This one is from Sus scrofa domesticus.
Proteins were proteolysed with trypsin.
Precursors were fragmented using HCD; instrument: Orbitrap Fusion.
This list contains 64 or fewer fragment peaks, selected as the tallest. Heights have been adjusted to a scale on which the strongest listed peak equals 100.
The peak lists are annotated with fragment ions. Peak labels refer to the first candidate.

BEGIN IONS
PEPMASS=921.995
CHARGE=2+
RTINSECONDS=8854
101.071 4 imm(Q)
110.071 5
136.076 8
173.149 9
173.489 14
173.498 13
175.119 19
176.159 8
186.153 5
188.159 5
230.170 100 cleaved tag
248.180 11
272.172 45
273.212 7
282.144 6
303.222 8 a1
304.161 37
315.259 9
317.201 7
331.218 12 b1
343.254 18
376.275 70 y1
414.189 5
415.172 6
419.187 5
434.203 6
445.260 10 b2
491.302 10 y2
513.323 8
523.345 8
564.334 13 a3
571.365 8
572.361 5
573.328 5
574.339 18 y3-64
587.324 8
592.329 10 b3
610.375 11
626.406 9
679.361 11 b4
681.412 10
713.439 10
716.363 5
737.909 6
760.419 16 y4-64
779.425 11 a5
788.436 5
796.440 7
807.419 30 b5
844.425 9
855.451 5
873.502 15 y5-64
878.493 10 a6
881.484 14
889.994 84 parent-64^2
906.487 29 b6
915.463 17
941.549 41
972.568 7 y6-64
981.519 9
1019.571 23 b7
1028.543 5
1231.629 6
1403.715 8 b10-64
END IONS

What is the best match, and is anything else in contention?
(tmt)-TNFSQVLWM(ox)DK(tmt)
Certainty: 99%

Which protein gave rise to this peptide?
Dehydrogenase/reductase SDR family member 4 (DHRS4, Q8WNV7), residues 218 to 228.

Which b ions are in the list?
b1, b2, b3, b4, b5, b6 and b7.